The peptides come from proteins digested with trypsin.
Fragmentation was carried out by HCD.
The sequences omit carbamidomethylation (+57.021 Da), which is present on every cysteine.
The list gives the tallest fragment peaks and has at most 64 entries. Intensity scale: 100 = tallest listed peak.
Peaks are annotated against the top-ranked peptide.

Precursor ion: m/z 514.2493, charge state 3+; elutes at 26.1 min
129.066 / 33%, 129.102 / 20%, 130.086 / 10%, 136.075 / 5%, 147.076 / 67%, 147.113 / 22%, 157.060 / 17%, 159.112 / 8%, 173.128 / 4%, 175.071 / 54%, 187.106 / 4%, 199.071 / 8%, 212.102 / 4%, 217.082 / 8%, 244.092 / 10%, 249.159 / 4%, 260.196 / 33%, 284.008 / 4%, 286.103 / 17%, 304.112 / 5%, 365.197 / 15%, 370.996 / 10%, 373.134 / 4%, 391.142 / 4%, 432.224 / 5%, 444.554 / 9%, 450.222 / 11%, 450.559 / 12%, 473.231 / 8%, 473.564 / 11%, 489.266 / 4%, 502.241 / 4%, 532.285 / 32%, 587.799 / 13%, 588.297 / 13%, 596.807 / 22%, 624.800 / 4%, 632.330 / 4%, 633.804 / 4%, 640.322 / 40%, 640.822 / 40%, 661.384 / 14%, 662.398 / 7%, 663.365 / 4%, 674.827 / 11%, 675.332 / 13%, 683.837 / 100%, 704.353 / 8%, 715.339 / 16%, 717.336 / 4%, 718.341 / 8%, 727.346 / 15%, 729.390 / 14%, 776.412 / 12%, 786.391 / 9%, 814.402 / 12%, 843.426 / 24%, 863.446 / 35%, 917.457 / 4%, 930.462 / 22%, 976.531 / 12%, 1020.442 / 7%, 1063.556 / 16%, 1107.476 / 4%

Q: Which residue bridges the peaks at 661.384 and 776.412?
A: The gap amounts to 115.028; the matching residue is aspartate (D) at residue mass 115.027.

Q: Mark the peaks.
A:
y1 +K	147.113
y2 +L	260.196
y6	661.384
y7 +D	776.412
y8 +S	863.446
y8²⁺	432.224
y9 +L	976.531
y10 +S	1063.556
y10²⁺	532.285
y11²⁺ +E	596.807
y12²⁺ +S	640.322
y13²⁺ +S	683.837
y14²⁺ +S	727.346
b2 +SS	175.071
y1-H2O	129.102
y1-NH3	130.086
y11-H2O²⁺	587.799
y11-NH3²⁺	588.297
y13-H2O²⁺	674.827
y14-H2O²⁺	718.341
b2-H2O	157.060
b3-H2O	244.092
a2	147.076
internal-SE-H2O	199.071
internal-SE	217.082
internal-SSE-H2O	286.103
internal-SSE	304.112
internal-SSSE	391.142
y12²⁺+i	640.822
y13-H2O²⁺+i	675.332

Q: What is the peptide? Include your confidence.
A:
1) SSSSESLSDKGSELK (confidence 0.99)